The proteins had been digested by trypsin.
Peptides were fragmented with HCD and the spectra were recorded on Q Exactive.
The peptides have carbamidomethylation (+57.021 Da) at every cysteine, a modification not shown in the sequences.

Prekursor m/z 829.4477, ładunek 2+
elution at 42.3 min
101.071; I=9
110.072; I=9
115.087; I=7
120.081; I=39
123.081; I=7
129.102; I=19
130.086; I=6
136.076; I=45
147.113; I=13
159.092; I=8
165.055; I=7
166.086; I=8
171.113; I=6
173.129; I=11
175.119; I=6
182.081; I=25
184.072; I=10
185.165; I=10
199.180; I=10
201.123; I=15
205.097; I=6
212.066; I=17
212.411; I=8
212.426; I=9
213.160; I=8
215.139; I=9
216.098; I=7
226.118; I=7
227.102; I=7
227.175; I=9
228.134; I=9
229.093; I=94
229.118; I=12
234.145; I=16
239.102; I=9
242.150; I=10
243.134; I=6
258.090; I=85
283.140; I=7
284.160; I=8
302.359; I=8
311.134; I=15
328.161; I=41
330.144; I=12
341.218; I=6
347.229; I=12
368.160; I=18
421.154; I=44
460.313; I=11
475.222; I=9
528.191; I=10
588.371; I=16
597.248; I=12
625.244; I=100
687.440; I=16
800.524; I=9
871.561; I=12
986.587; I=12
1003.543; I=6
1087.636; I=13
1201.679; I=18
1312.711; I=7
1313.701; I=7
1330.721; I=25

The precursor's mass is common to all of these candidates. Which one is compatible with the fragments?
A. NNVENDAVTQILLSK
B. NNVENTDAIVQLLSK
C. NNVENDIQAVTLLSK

Choice B, NNVENTDAIVQLLSK. Matched b and y ions stand at 9 for A, 14 for B and 9 for C.

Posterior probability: 90%
Fragment assignments: imm(Q) (101.071), y1-H2O (129.102), y1-NH3 (130.086), y1 (147.113), b2-NH3 (212.066), b2 (229.093), y2 (234.145), b3-NH3 (311.134), b3 (328.161), int. IVQ (341.218), y3 (347.229), y4 (460.313), y5 (588.371), y6 (687.440), y7 (800.524), y8 (871.561), y9 (986.587), y10 (1087.636), y11 (1201.679), y12-H2O (1312.711), y12-NH3 (1313.701), y12 (1330.721)